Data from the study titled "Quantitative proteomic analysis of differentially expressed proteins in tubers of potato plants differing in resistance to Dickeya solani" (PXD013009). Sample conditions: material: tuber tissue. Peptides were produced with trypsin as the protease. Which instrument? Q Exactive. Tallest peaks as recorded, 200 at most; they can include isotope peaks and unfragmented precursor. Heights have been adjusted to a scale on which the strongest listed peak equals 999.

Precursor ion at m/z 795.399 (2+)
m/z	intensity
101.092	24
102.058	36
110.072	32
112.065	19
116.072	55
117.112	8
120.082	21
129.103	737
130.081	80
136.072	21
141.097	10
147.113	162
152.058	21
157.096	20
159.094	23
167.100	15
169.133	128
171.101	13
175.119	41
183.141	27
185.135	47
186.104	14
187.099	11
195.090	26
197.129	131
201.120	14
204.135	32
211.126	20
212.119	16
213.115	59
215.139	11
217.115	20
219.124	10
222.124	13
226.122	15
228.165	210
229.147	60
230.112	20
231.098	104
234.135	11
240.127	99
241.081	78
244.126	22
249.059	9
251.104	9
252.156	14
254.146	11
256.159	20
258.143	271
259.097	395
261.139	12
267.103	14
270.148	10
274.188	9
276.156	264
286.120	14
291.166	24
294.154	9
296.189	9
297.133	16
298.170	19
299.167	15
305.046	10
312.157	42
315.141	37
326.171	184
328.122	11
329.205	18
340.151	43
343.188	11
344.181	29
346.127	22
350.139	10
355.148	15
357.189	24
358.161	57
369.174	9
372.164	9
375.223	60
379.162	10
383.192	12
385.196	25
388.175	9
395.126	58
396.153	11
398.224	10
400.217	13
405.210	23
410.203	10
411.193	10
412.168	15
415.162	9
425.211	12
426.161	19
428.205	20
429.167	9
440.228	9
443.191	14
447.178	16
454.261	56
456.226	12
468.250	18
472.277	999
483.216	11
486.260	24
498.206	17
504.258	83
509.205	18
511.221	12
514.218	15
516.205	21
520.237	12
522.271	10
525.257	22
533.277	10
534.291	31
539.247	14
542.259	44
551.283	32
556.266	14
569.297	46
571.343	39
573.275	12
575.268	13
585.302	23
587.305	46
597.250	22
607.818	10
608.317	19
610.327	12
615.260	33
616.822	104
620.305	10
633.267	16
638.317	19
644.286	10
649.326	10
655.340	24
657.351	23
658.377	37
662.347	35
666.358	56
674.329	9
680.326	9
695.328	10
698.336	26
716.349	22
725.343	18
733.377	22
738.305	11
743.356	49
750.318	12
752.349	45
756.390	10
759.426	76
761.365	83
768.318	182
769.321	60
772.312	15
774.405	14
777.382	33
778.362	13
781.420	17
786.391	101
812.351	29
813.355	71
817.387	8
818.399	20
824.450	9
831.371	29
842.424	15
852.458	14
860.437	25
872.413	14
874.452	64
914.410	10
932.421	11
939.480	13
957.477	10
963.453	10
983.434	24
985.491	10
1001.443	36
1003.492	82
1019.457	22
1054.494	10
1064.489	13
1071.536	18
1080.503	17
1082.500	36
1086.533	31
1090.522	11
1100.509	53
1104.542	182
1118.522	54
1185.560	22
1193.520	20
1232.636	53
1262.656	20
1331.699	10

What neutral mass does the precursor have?
That works out to 1588.783 Da: (m/z − 1.00728) × 2.

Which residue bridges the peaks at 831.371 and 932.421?
Spacing 101.050 -> threonine (T), residue mass 101.048.

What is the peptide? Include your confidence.
EEVKTEDTSVPVEK
Confidence: very strong, 99%
Close rivals: n/a

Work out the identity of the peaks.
[(472.28, "y4"), (129.10, "y1-H2O"), (258.14, "y2-H2O"), (276.16, "y2"), (326.17, "internal PVE"), (1104.54, "y10"), (147.11, "y1"), (197.13, "internal VP"), (169.13, "internal VP-CO"), (616.82, "y11^2"), (231.10, "a2"), (786.39, "precursor-H2O^2"), (1003.49, "y9"), (241.08, "b2-H2O"), (759.43, "y7"), (813.36, "b7-H2O"), (874.45, "y8"), (375.22, "y3"), (358.16, "b3"), (454.26, "y4-H2O"), (666.36, "y12^2"), (1118.52, "b10"), (1100.51, "b10-H2O"), (1232.64, "y11"), (587.31, "b5"), (569.30, "b5-H2O"), (340.15, "b3-H2O"), (571.34, "y5"), (658.38, "y6"), (1001.44, "b9-H2O"), (1086.53, "y10-H2O"), (831.37, "b7"), (698.34, "b6-H2O"), (486.26, "b4"), (657.35, "y12-H2O^2"), (716.35, "b6"), (346.13, "internal TED"), (1019.46, "b9"), (468.25, "b4-H2O"), (932.42, "b8"), (1090.52, "a10"), (607.82, "y11-H2O^2"), (914.41, "b8-H2O"), (1331.70, "y12"), (985.49, "y9-H2O")]

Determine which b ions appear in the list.
b3, b4, b5, b6, b7, b8, b9 and b10.

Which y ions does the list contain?
y1, y2, y3, y4, y5, y6, y7, y8, y9, y10, y11 and y12.